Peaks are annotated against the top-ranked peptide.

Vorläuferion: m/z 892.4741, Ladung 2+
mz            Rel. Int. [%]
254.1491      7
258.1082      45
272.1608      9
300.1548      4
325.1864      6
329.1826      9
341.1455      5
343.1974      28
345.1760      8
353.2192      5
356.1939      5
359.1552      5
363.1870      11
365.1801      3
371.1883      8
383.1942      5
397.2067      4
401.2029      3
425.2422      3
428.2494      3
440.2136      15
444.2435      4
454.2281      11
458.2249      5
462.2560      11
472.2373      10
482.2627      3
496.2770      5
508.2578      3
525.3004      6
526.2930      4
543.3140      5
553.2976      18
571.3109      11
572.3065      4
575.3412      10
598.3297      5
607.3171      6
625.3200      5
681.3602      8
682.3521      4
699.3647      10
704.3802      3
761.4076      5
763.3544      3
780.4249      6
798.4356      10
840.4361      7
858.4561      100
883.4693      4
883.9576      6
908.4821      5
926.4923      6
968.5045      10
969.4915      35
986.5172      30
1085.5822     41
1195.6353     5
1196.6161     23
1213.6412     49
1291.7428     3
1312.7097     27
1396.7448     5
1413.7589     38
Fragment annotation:
- 363.1870: y3
- 462.2560: y4
- 575.3412: y5
- 704.3802: y6
- 761.4076: y7
- 858.4561: y8
- 986.5172: y9
- 1085.5822: y10
- 1213.6412: y11
- 1312.7097: y12
- 1413.7589: y13
- 258.1082: b3
- 371.1883: b4
- 472.2373: b5
- 571.3109: b6
- 699.3647: b7
- 798.4356: b8
- 926.4923: b9
- 345.1760: y3-H2O
- 444.2435: y4-H2O
- 968.5045: y9-H2O
- 969.4915: y9-NH3
- 1195.6353: y11-H2O
- 1196.6161: y11-NH3
- 454.2281: b5-H2O
- 553.2976: b6-H2O
- 681.3602: b7-H2O
- 780.4249: b8-H2O
- 908.4821: b9-H2O
- 343.1974: a4
- 543.3140: a6
- 883.4693: p-H2O(2+)
- 883.9576: p-NH3(2+)
- 254.1491: internal GIT-H2O
- 272.1608: internal GIT
- 300.1548: internal EGI
- 325.1864: internal VQP
- 329.1826: internal TVQ
- 356.1939: internal QVQ
- 397.2067: internal PGEL
- 401.2029: internal EGIT
- 428.2494: internal TVQV
- 496.2770: internal PGELV
- 625.3200: internal PGELVE
Peptide candidates:
- AEGITVQVQPGELVESK 99%
Modified residues: none
Theoretical neutral mass: 1782.9363 Da
Intensity explained: 87%
Bond coverage: 12 of 16
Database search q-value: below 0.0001
Protein's organism: Myxococcus xanthus
Observed mass: 1782.934 Da
Residues the ladder does not order: A1-G3, E15-K17

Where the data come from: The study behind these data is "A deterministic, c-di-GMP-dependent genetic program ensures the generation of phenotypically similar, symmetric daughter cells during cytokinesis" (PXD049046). Source species: Myxococcus xanthus. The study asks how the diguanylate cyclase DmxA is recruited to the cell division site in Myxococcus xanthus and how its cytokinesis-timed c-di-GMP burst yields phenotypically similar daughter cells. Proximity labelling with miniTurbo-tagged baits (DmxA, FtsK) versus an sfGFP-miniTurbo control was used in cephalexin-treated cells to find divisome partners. The sample: material: cells; treatment: biotin 100 µM and cephalexin 35 µg/ml; time: 4 h; medium: 1% CTT liquid medium; extract: streptavidin enrichment of biotinylated proteins, on-bead tryptic digest. The protease used was trypsin. Instrument: Orbitrap Exploris 480, HCD.